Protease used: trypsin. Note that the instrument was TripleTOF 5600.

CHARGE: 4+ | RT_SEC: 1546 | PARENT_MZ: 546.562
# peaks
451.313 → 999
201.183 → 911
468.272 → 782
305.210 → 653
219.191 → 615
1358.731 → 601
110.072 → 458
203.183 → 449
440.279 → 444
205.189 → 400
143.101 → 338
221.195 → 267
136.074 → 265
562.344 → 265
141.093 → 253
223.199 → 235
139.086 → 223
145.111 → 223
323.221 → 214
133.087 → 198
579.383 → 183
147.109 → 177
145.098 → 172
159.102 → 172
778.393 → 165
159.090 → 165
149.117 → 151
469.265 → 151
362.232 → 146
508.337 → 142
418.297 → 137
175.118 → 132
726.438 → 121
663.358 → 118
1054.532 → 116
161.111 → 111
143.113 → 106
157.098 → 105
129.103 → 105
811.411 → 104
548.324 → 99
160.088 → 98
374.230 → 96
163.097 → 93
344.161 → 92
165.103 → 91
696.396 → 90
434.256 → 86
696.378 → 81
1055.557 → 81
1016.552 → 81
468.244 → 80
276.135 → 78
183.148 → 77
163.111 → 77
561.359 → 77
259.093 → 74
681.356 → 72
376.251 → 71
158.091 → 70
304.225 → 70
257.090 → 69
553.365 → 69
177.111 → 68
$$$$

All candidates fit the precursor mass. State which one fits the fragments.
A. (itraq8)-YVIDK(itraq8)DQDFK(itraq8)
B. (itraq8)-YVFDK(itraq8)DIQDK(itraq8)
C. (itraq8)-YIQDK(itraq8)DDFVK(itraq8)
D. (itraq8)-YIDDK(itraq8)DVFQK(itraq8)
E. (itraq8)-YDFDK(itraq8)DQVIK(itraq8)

D
b and y ions with a match: 2 for A, 2 for B, 2 for C, 7 for D and 2 for E.

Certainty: 0.90
Explained peaks:
136.074: Y immonium
305.210: intact tag
440.279: a1
451.313: y1
468.272: b1
553.365: a2
561.359: y2-H2O
562.344: y2-NH3
579.383: y2
663.358: internal-DDK(itraq8)
696.396: b3
726.438: y3
811.411: b4
1358.731: b6